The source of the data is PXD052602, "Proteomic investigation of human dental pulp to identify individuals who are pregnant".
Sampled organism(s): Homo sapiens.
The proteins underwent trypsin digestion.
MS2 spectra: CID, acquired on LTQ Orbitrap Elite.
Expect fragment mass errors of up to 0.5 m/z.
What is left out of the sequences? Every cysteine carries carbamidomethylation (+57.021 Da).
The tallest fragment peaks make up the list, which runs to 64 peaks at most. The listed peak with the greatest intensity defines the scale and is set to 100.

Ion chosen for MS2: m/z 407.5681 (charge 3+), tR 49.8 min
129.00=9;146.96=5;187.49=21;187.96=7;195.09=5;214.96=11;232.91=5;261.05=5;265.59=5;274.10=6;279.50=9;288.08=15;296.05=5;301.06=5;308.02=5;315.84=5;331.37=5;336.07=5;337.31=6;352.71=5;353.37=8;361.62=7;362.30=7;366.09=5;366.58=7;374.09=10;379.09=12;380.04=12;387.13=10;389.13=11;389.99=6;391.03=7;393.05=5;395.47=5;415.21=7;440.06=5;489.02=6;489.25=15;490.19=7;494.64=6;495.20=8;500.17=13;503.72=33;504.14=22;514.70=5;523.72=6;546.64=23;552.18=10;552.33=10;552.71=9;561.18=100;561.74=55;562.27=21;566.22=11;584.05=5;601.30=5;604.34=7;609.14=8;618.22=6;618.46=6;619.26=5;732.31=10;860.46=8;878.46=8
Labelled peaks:
146.96  y1 +K
261.05  y3 +GG
374.09  y4 +I
187.49  y4 2+
265.59  y6 2+ +VG
732.31  y8 +TT
366.58  y8 2+
561.18  y11 2+ +IEF
489.25  b4
129.00  y1-H2O
552.18  y11-H2O 2+
195.09  b2-H2O
500.17  b10-H2O 2+
Leading candidate: VIEFTTVGIGGK
Match probability: 98%
Cleavages seen: 6 of 11 | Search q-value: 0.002